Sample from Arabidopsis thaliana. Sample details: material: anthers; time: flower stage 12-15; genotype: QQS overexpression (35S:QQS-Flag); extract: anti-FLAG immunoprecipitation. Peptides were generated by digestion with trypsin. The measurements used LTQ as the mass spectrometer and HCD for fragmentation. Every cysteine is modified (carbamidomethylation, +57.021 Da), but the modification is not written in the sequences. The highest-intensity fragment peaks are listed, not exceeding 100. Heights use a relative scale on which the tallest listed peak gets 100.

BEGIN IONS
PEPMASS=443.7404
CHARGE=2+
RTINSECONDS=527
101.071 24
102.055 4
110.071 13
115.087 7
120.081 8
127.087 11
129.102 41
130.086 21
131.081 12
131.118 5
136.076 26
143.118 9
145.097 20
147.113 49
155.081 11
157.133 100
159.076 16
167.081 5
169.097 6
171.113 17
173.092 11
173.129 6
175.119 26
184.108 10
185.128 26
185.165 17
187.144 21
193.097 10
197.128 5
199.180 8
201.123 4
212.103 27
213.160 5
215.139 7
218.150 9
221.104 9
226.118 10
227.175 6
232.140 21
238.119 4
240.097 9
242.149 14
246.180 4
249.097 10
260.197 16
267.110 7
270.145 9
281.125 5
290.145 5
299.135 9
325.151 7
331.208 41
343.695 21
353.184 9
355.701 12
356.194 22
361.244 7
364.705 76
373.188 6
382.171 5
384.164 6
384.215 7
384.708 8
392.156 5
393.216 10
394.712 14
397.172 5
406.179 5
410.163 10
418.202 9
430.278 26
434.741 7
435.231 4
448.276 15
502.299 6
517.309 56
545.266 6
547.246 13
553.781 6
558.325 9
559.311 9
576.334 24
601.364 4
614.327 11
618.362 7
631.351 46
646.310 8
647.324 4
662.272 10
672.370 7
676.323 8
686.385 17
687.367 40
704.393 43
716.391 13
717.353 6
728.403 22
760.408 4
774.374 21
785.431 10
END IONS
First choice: TGPNSVVGR
Confidence: 0.99
Elemental formula: C36H63N13O13
Theoretical neutral mass: 885.4668 Da
Mass error: -0.7 ppm
Intensity explained: 29%
Backbone bonds with an ion: 8 of 8
Observed mass: 885.466 Da
Specificity: one end was not made by the enzyme
Residues the ladder does not order: none
Matched peaks: 364.705 (y7^2), 517.309 (y5), 631.351 (y6), 331.208 (y3), 430.278 (y4), 175.119 (y1), 356.194 (y7-NH3^2), 728.403 (y7), 232.140 (y2), 159.076 (b2), 355.701 (y7-H2O^2), 131.081 (a2), 614.327 (y6-NH3), 393.216 (y8^2), 785.431 (y8), 299.135 (int. PNS), 384.215 (y8-H2O^2), 281.125 (int. PNS-H2O), 435.231 (prec-NH3^2), 238.119 (b3-H2O)